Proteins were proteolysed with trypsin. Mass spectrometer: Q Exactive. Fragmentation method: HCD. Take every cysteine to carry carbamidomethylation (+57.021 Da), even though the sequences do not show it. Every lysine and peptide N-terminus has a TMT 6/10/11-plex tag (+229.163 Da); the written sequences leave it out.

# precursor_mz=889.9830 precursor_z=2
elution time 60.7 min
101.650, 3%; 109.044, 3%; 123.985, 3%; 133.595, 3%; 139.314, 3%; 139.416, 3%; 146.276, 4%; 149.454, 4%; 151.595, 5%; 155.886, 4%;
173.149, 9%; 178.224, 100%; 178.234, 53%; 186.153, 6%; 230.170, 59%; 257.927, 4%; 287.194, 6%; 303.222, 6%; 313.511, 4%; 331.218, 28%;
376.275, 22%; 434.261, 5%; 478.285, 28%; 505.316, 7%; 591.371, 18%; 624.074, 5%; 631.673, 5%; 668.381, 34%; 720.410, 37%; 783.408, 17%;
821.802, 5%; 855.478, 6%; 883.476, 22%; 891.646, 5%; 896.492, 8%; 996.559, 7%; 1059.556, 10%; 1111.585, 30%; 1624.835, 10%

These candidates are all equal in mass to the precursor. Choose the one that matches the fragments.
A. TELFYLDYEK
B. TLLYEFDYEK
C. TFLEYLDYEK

Answer: C, TFLEYLDYEK. A count of matched b and y ions gives 11 for A, 7 for B and 13 for C.

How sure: near certain, 99%
What each peak is: tag ion (230.17), b4 (720.41), y3 (668.38), b7 (1111.59), b2 (478.29), b1 (331.22), b5 (883.48), y1 (376.28), b3 (591.37), y4 (783.41), y6 (1059.56), y5 (896.49), b6 (996.56), y2 (505.32), a5 (855.48), a1 (303.22)